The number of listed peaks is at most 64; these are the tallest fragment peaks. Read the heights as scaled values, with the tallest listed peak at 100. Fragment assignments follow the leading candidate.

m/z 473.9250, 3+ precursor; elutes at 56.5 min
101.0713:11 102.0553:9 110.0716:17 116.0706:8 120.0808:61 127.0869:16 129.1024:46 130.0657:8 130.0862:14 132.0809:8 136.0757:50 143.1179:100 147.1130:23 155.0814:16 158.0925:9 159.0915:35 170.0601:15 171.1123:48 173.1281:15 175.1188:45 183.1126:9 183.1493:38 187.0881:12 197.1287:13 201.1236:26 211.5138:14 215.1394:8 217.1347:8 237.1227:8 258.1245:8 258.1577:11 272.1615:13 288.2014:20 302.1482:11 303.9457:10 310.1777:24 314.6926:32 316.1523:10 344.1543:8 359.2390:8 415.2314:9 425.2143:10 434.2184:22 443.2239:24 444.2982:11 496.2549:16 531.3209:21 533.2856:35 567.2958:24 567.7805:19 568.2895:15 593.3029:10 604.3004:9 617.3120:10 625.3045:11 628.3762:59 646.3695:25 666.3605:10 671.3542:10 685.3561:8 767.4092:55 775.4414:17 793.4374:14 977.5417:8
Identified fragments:
m/z 147.11: y1 +K
m/z 310.18: y2 +Y
m/z 496.25: y3 +W
m/z 567.30: y4 +A
m/z 666.36: y5 +V
m/z 767.41: y6 +T
m/z 977.54: y8 +PI
m/z 171.11: b2 +VA
m/z 443.22: b5 +GSQ
m/z 129.10: y1-H2O
m/z 130.09: y1-NH3
m/z 425.21: b5-H2O
m/z 143.12: a2
m/z 272.16: int. TVA
m/z 344.15: int. AGSQ
m/z 101.07: imm. Q
m/z 136.08: imm. Y
m/z 159.09: imm. W
Ranking: {"VAGSQPITVAWYK": "almost certain, 99%"}
PTMs: none | Calculated monoisotopic mass: 1418.7558 Da | Bond coverage: 8 of 12 | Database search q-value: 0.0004 | Protein: Titin (Ttn, A2ASS6) | Location: 9161-9173 | Taxon: Mus musculus | Precursor neutral mass: 1418.753 Da | Residues whose order the peaks leave open: V1-A2, G3-Q5, P6-I7
Further peaks fit a co-eluting peptide: GPFLVAMGR (2+), giving b2 155.08, y1 175.12, b3 302.15, b4 415.23, y4 434.22, y5 533.29, y6 646.37, y7 793.44

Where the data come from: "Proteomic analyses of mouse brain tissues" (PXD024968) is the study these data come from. The sample comes from Mus musculus. The proteins underwent trypsin digestion. Setup: Q Exactive HF, HCD.